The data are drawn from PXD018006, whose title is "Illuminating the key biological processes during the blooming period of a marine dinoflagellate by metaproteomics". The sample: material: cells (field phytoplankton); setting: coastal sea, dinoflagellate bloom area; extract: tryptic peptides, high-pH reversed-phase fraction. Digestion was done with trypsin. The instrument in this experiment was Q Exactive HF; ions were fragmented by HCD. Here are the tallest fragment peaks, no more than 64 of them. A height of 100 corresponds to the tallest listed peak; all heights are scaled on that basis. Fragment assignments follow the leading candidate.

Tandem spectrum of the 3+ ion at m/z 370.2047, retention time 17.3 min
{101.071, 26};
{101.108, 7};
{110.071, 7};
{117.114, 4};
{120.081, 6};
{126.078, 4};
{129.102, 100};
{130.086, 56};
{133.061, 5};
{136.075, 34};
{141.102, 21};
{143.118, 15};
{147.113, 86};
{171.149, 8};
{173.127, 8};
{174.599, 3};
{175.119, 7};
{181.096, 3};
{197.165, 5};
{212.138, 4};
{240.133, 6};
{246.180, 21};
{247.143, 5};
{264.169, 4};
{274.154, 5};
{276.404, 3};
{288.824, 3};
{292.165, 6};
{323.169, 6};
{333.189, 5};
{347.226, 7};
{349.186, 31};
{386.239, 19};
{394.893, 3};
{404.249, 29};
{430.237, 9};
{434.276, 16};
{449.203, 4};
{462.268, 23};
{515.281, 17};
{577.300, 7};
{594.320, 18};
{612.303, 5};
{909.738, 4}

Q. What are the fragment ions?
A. 147.113 = y1, 246.180 = y2, 347.226 = y3, 404.249 = y4, 292.165 = b2, 349.186 = b3, 462.268 = b4, 577.300 = b5, 129.102 = y1-H2O, 130.086 = y1-NH3, 386.239 = y4-H2O, 515.281 = y5-NH3, 274.154 = b2-H2O, 101.108 = a1, 264.169 = a2, 434.276 = a4, 449.203 = internal-YGID, 101.071 = Imm-Q, 136.075 = Imm-Y

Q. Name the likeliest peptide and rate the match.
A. KYGIDQGTVK (99%)

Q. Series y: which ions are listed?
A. y1, y2, y3 and y4.

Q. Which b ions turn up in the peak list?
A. b2, b3, b4 and b5.